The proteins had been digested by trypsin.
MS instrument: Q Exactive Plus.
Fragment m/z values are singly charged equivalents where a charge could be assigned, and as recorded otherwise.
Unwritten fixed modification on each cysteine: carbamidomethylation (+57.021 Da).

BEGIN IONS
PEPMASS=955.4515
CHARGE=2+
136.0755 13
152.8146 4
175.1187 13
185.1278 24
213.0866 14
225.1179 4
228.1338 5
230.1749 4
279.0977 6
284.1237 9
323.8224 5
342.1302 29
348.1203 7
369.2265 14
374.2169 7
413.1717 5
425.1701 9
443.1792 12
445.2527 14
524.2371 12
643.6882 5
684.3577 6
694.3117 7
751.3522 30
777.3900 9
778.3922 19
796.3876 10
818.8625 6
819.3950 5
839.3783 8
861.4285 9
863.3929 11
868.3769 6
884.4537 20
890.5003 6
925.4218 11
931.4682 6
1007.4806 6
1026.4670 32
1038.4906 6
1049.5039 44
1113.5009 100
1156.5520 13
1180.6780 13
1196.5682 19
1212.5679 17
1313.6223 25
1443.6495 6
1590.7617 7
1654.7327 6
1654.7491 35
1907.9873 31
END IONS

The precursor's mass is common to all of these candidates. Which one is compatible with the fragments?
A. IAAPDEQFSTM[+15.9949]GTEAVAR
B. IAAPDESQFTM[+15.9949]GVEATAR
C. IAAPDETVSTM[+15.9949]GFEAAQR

C, IAAPDETVSTM[+15.9949]GFEAAQR. Matching b and y ions: 6 for A, 5 for B and 13 for C.

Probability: 0.90
Alternatives: IAAPDETVSTMGYEAAQR (confidence 0.05)
Assignments for the leading candidate:
175.1187 y1
185.1278 b2
213.0866 internal-PD
284.1237 internal-APD
342.1302 internal-PDE
374.2169 y3
413.1717 internal-APDE
443.1792 internal-PDET
445.2527 y4
778.3922 y7
818.8625 y15-H2O++
861.4285 y8-CH4SO
863.3929 y16++
884.4537 b9
925.4218 y8
1026.4670 y9
1049.5039 y10-CH4SO
1113.5009 y10
1212.5679 y11
1313.6223 y12
1590.7617 y15-CH4SO
1654.7327 y15